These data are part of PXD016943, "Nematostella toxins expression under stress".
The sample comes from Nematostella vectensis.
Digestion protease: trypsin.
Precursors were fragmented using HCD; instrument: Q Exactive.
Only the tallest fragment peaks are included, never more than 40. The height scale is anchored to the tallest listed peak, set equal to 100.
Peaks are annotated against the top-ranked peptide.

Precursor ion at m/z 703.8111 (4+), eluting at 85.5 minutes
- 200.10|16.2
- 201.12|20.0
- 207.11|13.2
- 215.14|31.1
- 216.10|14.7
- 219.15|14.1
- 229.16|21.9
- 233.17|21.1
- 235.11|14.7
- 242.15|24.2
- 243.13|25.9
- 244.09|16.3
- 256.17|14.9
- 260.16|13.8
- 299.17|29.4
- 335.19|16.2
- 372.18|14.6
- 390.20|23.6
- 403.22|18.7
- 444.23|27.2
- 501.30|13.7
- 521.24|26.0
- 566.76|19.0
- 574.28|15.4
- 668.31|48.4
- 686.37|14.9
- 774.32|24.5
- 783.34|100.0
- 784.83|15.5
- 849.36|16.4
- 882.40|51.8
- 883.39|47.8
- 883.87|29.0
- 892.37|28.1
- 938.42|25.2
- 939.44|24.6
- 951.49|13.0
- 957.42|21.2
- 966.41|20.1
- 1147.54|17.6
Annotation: 390.20 y3 +NEK | 521.24 y4 +M | 668.31 y5 +F | 783.34 y6 +D | 882.40 y7 +V | 938.42 y16^2+ | 216.10 b2 +TN | 774.32 b7 | 784.83 b14^2+ | 892.37 b16^2+ +QS | 883.87 b16-NH3^2+ | 207.11 SF-CO internal | 235.11 SF internal | 244.09 NE internal
First choice: TNKDGEEYSSGRDEQSFVDFMNEK
Match confidence: 90%
Mods: none | Calculated monoisotopic mass: 2811.1930 Da | Explained intensity: 45% | Bond coverage: 10 of 23 | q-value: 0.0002 | Protein's organism: Nematostella vectensis | Order not shown by the fragments: T1-N2, K3-E7, S9-E14, Q15-S16, N22-K24